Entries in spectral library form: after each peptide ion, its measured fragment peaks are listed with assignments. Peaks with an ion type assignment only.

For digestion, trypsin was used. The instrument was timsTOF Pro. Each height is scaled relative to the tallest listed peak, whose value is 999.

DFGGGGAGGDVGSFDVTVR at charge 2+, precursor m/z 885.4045
880.450 (999) y8 | 1507.710 (447) y17 |
562.223 (333) b7 | 375.232 (308) y3 |
890.366 (262) b11 | 736.399 (254) y6 |
1208.581 (238) y12 | 979.520 (237) y9 |
1489.707 (227) y17-H2O | 791.297 (222) b10 |
1450.683 (166) y16 | 823.432 (144) y7 |
619.250 (124) b8 | 676.260 (119) b9 |
534.230 (106) a7 | 658.257 (102) b9-H2O |
235.106 (97) a2 | 1279.619 (97) y13 |
474.300 (97) y4 | 589.329 (90) y5 |
434.163 (80) b5 | 544.216 (75) b7-H2O |
1336.653 (72) y14 | 591.250 (69) a8 |
716.846 (67) y16-H2O++ | 697.342 (65) y15++ |
872.345 (62) b11-H2O | 463.191 (48) a6 |
827.889 (48) y18++ | 862.445 (46) y8-H2O |
491.184 (45) b6
Confidence in the match: 99%

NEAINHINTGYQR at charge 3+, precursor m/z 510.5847
738.354 (999) y6 | 523.261 (887) y4 |
851.431 (333) y7 | 624.308 (324) y5 |
506.230 (206) y4-NH3 | 551.776 (127) y9++ |
721.323 (127) y6-NH3 | 486.238 (114) y8-NH3++ |
365.193 (110) int INH | 708.353 (93) y12++ |
643.831 (87) y11++ | 252.108 (85) int NH |
505.252 (81) y4-H2O | 410.201 (76) b4-H2O |
436.227 (76) int AINH
Confidence in the match: 99%

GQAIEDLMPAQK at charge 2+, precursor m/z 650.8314
443.258 (999) y4 | 931.450 (550) y8 |
1027.498 (453) y9-NH3 | 1044.538 (323) y9 |
257.123 (287) b3 | 1115.573 (277) y10 |
802.408 (239) y7 | 574.300 (235) y5 |
358.159 (161) int IED | 687.380 (147) y6 |
913.439 (90) y8-H2O | 425.248 (85) y4-H2O |
370.207 (71) b4 | 429.196 (56) int AIED
Confidence in the match: 99%

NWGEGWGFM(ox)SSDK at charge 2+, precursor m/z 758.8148
1216.493 (999) y11 | 787.328 (958) b7 |
1030.426 (729) y9 | 478.208 (282) y8-H2O++ |
273.133 (279) a2 | 470.165 (211) b4-NH3 |
436.202 (190) y4 | 730.307 (167) b6 |
693.274 (146) y12-NH3++ | 527.195 (145) b5-NH3 |
973.403 (120) y8 | 583.242 (102) y5 |
770.288 (101) b7-NH3 | 487.192 (87) b4
Confidence in the match: 99%